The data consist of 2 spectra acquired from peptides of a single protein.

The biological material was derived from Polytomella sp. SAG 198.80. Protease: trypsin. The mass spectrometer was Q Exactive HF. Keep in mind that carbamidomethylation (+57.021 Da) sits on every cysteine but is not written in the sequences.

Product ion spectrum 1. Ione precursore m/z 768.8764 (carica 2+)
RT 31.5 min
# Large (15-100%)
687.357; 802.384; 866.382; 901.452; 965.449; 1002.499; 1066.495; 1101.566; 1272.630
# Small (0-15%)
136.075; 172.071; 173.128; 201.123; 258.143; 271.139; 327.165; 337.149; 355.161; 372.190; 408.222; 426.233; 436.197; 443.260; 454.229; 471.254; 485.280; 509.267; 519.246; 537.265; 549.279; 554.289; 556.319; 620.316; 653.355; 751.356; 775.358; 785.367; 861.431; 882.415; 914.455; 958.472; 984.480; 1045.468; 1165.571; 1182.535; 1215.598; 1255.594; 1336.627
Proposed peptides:
1. SLGNVTVDMAIGGM(ox)R: 0.99
Marked peaks: 173.128 [a2+] | 201.123 [b2+] | 258.143 [b3+] | 271.139 [internal GNV] | 355.161 [b4-NH3+] | 372.190 [b4+] | 436.197 [y4+] | 443.260 [a5+] | 454.229 [b5-NH3+] | 471.254 [b5+] | 485.280 [y5-CH4SO+] | 549.279 [y5+] | 554.289 [b6-H2O+] | 556.319 [y6-CH4SO+] | 620.316 [y6+] | 653.355 [b7-H2O+] | 687.357 [y7-CH4SO+] | 751.356 [y7+] | 802.384 [y8-CH4SO+] | 866.382 [y8+] | 901.452 [y9-CH4SO+] | 965.449 [y9+] | 1002.499 [y10-CH4SO+] | 1066.495 [y10+] | 1101.566 [b11+] | 1165.571 [y11+] | 1215.598 [b13+] | 1272.630 [y13-CH4SO+] | 1336.627 [y13+]

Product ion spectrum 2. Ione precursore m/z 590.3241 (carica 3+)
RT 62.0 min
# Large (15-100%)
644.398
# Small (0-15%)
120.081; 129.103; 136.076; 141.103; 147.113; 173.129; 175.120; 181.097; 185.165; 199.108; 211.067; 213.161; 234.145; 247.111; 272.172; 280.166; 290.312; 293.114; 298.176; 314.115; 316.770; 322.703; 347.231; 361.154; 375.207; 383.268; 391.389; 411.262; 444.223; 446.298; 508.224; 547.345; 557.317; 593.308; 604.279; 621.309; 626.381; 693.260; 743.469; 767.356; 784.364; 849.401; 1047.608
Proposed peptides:
1. M(ox)VNFLYEIVPTVLSK: 0.99
Marked peaks: 120.081 [Imm-F] | 129.103 [y1-H2O+] | 136.076 [Imm-Y] | 147.113 [y1+] | 181.097 [internal PT-H2O] | 185.165 [internal IV-CO] | 199.108 [internal PT] | 213.161 [internal IV] | 234.145 [y2+] | 247.111 [b2+] | 280.166 [internal VPT-H2O] | 293.114 [internal YE] | 298.176 [internal VPT] | 322.703 [y6++] | 347.231 [y3+] | 361.154 [b3+] | 411.262 [internal IVPT] | 444.223 [b4-CH4SO+] | 446.298 [y4+] | 508.224 [b4+] | 547.345 [y5+] | 604.279 [b5-NH3+] | 621.309 [b5+] | 626.381 [y6-H2O+] | 644.398 [y6+] | 743.469 [y7+] | 784.364 [b6+]

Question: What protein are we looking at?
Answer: Citrate synthase (PPAR00522_LOCUS15355, A0A6U0X887, Polytomella parva).

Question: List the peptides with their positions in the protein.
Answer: SLGNVTVDMAIGGMR (61-75), MVNFLYEIVPTVLSK (377-391).

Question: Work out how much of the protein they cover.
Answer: Sequence coverage is 6% (30 of 463 residues).